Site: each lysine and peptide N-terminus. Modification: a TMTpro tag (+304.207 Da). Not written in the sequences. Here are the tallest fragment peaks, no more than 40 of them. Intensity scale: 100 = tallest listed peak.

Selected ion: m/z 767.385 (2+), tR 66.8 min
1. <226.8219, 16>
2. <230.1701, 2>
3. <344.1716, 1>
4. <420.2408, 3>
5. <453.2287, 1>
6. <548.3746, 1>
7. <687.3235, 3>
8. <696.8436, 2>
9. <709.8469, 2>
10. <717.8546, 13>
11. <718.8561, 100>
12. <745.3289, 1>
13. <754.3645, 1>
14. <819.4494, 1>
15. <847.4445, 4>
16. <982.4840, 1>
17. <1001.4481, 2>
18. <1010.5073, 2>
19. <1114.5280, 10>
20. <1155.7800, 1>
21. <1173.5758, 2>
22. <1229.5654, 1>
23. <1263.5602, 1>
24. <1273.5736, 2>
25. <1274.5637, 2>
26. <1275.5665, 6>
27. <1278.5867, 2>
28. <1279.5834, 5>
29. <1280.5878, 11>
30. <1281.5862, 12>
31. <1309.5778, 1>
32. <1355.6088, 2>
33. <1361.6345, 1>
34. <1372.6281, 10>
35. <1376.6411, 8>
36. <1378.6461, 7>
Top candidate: DLGAGEYYWR
Est. probability: 0.90
Formula: C65[13C]7H101N15[15N]2O20
Theoretical neutral mass: 1532.7584 Da
Bonds covered: 5 of 9
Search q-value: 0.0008
Source protein: FecR protein domain-containing protein (Bd3392, Q6MHZ2)
Location: 310-319
Neutral mass: 1532.755 Da
Residues the ladder does not order: G3-E6, W9-R10
Annotated peaks: 344.1716 y2-NH3+, 420.2408 b1+, 687.3235 y4+, 819.4494 a6+, 847.4445 b6+, 1001.4481 y8+, 1010.5073 b7+, 1114.5280 y9+, 1173.5758 b8+

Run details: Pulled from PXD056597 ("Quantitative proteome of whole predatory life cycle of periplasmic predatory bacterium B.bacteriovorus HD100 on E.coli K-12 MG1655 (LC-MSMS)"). Derived from Bdellovibrio bacteriovorus HD100. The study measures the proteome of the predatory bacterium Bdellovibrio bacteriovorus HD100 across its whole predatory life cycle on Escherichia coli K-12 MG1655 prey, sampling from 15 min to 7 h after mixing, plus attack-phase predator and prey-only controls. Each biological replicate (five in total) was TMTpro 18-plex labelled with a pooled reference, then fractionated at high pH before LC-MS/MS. Experimental condition: strain: HD100 and K-12 MG1655; material: cell pellet; genotype: wild type; medium: Ca/HEPES buffer. The peptides come from proteins digested with trypsin. MS used: Orbitrap Fusion Lumos.